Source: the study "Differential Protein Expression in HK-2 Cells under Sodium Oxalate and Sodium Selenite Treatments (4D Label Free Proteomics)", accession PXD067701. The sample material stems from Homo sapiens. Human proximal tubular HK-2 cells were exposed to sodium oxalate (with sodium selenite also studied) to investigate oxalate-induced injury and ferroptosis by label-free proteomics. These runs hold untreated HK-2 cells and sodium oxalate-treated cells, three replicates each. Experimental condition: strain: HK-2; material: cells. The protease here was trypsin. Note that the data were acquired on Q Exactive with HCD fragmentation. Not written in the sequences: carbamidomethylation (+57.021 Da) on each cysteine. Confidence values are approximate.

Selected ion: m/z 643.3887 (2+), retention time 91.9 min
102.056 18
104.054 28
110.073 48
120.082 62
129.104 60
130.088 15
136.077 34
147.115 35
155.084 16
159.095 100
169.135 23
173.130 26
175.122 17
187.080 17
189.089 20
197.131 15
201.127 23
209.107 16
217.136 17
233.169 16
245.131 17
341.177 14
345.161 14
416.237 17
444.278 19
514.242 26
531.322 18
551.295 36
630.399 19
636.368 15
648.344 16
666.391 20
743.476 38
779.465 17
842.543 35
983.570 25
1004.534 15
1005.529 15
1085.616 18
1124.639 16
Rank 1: VTGWVLVSPLSK
Certainty: confident
Modifications: none | Elemental formula: C61H100N14O16 | Theoretical neutral mass: 1284.7442 Da | Share of listed intensity explained: 40% | Bond coverage: 7 of 11 | Protein match: Insulin-like growth factor-binding protein 7 (IGFBP7, Q16270)
Peaks accounted for: 147.115 -> y1, 444.278 -> y4, 531.322 -> y5, 630.399 -> y6, 743.476 -> y7, 842.543 -> y8, 201.127 -> b2, 129.104 -> y1-18, 130.088 -> y1-17, 173.130 -> a2, 345.161 -> internal-TGW, 159.095 -> W immonium